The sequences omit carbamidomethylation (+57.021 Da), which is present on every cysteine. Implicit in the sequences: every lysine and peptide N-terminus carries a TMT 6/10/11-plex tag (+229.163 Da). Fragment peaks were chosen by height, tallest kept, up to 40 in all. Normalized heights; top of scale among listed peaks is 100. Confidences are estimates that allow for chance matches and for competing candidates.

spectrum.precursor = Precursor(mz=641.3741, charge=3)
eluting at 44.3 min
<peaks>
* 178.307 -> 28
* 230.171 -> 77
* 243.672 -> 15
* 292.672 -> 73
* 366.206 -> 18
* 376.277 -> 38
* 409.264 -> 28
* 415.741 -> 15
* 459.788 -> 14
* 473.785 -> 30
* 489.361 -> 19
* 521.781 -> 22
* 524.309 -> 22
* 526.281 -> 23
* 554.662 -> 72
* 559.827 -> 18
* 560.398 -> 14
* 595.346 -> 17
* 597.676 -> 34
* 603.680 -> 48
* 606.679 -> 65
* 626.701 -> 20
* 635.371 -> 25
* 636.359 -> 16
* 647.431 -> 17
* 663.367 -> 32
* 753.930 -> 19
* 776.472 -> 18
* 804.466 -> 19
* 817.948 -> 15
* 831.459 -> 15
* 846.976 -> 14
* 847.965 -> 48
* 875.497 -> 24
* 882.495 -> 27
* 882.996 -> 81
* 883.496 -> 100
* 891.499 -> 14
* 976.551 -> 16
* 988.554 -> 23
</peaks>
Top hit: KTEETAAKDEL (99%)
Elemental formula: C75[13C]12H147N16[15N]3O28 | Error: +1.5 ppm | Share of listed intensity explained: 22% | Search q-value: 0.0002 | Measured neutral mass: 1921.100 Da
Fragment matches: 230.171 -> tag ion, 473.785 -> b4 2+, 409.264 -> b3 2+, 635.371 -> parent-H2O 3+, 875.497 -> y6, 524.309 -> b5 2+, 804.466 -> y5, 559.827 -> b6 2+, 595.346 -> b7 2+, 976.551 -> y7

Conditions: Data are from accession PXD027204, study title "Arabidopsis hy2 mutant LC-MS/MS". The origin of the sample is Arabidopsis thaliana. The sample: strain: Col-4; material: seedlings; genotype: wild type; medium: half-strength Murashige and Skoog, 1% sucrose, agar; fraction: 5. enzyme=trypsin. Data were collected with HCD fragmentation on Orbitrap Fusion Lumos.